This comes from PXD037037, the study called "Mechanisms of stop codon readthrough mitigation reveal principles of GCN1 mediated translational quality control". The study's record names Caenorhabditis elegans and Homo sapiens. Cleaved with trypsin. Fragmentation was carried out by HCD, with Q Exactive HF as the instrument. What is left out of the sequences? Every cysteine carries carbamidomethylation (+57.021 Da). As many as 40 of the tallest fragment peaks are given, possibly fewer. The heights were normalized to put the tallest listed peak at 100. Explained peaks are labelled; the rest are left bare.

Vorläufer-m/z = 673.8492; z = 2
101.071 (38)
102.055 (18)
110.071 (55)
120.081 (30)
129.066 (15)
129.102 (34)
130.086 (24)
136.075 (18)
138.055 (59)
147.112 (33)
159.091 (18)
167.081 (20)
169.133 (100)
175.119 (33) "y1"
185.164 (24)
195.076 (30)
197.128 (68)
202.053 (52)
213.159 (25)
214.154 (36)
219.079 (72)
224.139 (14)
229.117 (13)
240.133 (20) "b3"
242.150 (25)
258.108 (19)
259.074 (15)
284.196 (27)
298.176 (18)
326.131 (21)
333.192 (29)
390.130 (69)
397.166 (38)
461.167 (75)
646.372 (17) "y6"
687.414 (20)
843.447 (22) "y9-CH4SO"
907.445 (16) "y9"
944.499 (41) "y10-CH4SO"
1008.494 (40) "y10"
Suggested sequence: AAPVTGGM(+15.99)GAVLMR (fairly confident)
PTMs: oxidation on M8
Precursor error: -0.6 ppm
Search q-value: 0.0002
Taxon: Homo sapiens
Neutral mass: 1345.684 Da
Stretches of unproven order: A1-P3, G6-M8, G9-M13